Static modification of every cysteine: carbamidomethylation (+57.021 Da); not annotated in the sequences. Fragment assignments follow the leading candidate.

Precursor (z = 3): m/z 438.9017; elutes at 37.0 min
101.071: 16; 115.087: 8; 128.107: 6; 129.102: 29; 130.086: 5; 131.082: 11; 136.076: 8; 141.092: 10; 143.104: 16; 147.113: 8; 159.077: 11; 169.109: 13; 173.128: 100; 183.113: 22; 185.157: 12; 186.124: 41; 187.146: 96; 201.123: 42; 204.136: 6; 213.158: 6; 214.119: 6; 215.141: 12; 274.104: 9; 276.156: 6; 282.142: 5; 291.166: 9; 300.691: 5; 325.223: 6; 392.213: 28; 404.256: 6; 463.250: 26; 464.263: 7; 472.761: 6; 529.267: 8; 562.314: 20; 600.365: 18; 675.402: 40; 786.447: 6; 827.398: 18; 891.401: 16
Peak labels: 201.123 a2, 276.156 y2, 282.142 b3-H2O, 300.691 y5++, 404.256 y3, 472.761 y9++, 529.267 b6, 600.365 y5, 786.447 y7
Candidates, best first:
- EVAASADAPVKKE: 0.90
Molecular formula: C56H95N15O21; Precursor mass error: +0.4 ppm; Species: Streptococcus pneumoniae; Neutral mass: 1313.683 Da; Residues the ladder does not order: E1-A4, S5-A6, D7-A8, P9-V10, K12-E13

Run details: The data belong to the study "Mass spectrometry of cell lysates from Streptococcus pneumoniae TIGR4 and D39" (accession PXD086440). The study covers Streptococcus pneumoniae TIGR4 and Streptococcus pneumoniae D39. Sample conditions: strain: D39; genotype: wild type; material: cell lysate; extract: size-exclusion fractions 4-5, >10 kDa, SDS-PAGE band. The protein sample was treated with trypsin for digestion. Tandem mass spectra were obtained on Q Exactive HF.